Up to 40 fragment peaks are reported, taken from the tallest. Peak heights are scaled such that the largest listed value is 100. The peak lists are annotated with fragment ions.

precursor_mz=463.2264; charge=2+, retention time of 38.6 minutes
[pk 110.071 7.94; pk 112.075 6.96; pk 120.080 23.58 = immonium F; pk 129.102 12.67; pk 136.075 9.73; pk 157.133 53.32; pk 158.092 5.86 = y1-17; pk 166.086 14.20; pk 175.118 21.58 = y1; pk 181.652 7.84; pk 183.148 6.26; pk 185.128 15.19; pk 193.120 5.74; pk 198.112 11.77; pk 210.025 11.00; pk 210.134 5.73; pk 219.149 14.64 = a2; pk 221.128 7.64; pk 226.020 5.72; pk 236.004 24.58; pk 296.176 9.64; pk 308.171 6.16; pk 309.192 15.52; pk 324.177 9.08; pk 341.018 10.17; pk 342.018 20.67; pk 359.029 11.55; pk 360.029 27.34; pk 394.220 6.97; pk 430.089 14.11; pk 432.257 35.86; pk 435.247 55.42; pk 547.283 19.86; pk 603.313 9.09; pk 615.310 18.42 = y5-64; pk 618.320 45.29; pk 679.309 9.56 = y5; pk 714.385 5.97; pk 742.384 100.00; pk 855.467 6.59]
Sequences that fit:
- FVEM[Oxidation]VER (good)
Formula: C40H64N10O13S; Calculated mass: 924.4375 Da; Error: +0.8 ppm; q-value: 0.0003

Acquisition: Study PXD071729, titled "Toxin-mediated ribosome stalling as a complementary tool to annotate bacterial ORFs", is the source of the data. The sample under study is from Mycobacterium tuberculosis H37Rv. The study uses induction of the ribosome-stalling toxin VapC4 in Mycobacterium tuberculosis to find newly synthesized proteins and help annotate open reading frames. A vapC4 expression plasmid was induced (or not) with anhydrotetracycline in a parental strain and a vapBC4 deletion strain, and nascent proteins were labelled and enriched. Digestion enzyme: trypsin. Acquisition instrument: Orbitrap Eclipse.